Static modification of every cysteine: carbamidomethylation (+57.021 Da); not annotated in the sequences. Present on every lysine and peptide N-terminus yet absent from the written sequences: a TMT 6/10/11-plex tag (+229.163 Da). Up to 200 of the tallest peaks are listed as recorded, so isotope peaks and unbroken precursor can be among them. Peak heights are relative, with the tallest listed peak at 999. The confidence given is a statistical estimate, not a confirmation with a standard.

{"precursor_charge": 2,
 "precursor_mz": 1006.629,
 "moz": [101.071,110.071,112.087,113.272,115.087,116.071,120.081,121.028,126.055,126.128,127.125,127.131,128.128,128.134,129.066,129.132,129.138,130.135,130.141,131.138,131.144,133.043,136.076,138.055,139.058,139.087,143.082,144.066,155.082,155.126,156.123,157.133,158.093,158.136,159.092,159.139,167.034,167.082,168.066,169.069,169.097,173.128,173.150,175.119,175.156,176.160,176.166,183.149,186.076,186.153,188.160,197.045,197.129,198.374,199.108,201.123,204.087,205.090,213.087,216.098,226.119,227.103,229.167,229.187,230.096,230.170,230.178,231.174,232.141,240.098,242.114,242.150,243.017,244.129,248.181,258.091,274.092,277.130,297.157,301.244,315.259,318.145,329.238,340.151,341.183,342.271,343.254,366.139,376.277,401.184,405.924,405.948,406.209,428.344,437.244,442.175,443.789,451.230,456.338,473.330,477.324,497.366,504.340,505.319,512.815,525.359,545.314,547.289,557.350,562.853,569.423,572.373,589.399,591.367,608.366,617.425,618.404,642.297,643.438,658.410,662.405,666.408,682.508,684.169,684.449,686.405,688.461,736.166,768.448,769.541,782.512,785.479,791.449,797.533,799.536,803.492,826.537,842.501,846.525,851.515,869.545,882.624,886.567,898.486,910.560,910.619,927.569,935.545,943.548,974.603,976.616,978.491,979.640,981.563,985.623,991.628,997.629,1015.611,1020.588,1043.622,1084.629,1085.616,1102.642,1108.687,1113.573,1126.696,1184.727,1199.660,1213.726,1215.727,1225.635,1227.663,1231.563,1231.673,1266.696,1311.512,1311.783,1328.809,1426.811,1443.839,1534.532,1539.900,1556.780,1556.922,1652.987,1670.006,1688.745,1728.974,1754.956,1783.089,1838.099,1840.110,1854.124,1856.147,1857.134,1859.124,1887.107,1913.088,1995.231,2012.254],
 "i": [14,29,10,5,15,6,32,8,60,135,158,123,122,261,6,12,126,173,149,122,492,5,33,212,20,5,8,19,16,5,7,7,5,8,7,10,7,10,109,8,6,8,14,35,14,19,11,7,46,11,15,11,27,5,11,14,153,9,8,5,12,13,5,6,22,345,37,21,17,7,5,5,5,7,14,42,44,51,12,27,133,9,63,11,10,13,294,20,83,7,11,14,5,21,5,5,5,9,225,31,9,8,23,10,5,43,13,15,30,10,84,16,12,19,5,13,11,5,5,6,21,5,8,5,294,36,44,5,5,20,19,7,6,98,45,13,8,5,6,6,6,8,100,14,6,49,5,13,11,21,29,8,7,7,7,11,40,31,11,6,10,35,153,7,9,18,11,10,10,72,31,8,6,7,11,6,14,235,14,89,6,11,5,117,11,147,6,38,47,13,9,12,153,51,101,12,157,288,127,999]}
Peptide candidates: {"IILDLISESPIKGR": "very high"}
Formula: C86[13C]8H164N20[15N]2O25 | Bond coverage: 12 of 13 | Protein: Heterogeneous nuclear ribonucleoprotein K (HNRNPK, P61978) | Observed mass: 2011.243 Da
Labelled peaks: y1 = 175.119, y2 = 232.141, y3 = 589.399, y5 = 799.536, y6 = 886.567, y7 = 1015.611, y8 = 1102.642, y9 = 1215.727, y9^2 = 608.366, y10 = 1328.809, y11 = 1443.839, y12 = 1556.922, y13 = 1670.006, b1 = 343.254, b2 = 456.338, b3 = 569.423, b4 = 684.449, b5 = 797.533, b6 = 910.619, b8 = 1126.696, b9 = 1213.726, y1-NH3 = 158.093, y3-NH3 = 572.373, y5-NH3 = 782.512, y6-NH3 = 869.545, y8-H2O = 1084.629, y8-NH3 = 1085.616, y10-NH3 = 1311.783, y11-NH3 = 1426.811, y12-NH3 = 1539.900, y13-NH3 = 1652.987, b7-H2O = 979.640, b8-H2O = 1108.687, a1 = 315.259, a2 = 428.344, a5 = 769.541, a6 = 882.624, precursor-H2O^2 = 997.629, precursor = 2012.254, imm R-NH3 = 112.087, intact tag = 230.170, tag reporter = 126.128, tag reporter = 127.125, tag reporter = 127.131, tag reporter = 128.128, tag reporter = 128.134, tag reporter = 129.132, tag reporter = 129.138, tag reporter = 130.135, tag reporter = 130.141, tag reporter = 131.138, tag reporter = 131.144, intact tag 13C = 231.174

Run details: Taxon: Homo sapiens. Sample conditions: material: esophageal biopsy; multiplexed: Barrett's esophagus, paired adjacent normal and non-Barrett's control biopsies. Enzyme used for proteolysis: trypsin. Acquisition was done on Q Exactive HF-X. Fragments with a clear isotope pattern were recalculated as singly charged ions.